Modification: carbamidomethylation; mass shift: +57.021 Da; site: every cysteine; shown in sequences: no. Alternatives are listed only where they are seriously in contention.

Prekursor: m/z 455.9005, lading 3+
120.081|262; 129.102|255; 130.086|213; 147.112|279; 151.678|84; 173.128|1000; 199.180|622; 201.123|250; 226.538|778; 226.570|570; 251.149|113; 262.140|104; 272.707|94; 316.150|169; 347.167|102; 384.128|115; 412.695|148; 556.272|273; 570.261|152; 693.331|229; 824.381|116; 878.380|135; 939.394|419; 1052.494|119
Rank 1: ILSLDMHFFDK, almost certain, 99%
Modified residues: none
Calculated monoisotopic mass: 1364.6799 Da
Precursor error: -0.1 ppm
Bond coverage: 8 of 10
Source protein: ABC transporter ATP-binding protein (CBS1_04310, A0ABX5QRD8)
Protein positions: 94-104
Protein's organism: Fervidobacterium changbaicum
Peak assignments: int LS-CO 173.13, a2 199.18, y7 939.39, y1 147.11, y4 556.27, imm(F) 120.08, y1-H2O 129.10, int LS 201.12, y5 693.33, y1-NH3 130.09, int SLD 316.15, y9 2+ 570.26, y6 2+ 412.70, y8 1052.49, y6 824.38, y2 262.14, y5 2+ 347.17

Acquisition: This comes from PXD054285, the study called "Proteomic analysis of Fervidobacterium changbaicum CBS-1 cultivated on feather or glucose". The biological source of the sample is Fervidobacterium changbaicum. Sample conditions: strain: CBS-1; genome: CP026721. The proteins underwent trypsin digestion. Acquisition was done on Orbitrap Exploris 480.